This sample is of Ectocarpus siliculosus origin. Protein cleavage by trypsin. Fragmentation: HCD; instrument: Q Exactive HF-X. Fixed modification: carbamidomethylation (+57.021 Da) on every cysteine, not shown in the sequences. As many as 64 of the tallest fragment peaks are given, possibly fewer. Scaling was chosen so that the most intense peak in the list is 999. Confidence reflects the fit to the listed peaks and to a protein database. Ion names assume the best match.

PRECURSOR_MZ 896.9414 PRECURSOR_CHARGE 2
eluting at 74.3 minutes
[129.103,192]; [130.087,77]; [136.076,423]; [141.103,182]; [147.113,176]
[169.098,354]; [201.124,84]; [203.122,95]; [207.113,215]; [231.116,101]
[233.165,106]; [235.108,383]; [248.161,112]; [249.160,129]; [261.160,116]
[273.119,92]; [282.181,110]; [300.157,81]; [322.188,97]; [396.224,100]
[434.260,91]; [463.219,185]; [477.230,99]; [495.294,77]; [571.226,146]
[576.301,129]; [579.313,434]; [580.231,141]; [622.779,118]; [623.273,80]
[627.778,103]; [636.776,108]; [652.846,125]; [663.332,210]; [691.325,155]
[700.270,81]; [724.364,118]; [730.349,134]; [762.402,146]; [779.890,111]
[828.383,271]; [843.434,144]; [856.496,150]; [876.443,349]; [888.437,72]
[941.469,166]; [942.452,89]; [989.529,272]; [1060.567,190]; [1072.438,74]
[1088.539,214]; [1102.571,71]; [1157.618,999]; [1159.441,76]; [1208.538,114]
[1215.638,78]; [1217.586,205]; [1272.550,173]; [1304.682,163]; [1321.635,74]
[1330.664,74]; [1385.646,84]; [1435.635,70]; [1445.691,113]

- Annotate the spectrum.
  147.11 is y1 +K; 477.23 is y4 +NSE; 691.33 is y6 +DV; 828.38 is y7 +H; 941.47 is y8 +L; 1088.54 is y9 +F; 1330.66 is y11 +LE; 1445.69 is y12 +D; 779.89 is y13^2+ +L; 235.11 is b2 +YA; 463.22 is b4 +LD; 576.30 is b5 +L; 1217.59 is b10; 129.10 is y1-H2O; 130.09 is y1-NH3; 207.11 is a2; 300.16 is int ALD; 136.08 is Imm-Y

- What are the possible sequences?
  YALDLEFLHDVNSEK (confidence 0.99)

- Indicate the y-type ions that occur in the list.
  y1, y4, y6, y7, y8, y9, y11, y12 and y13.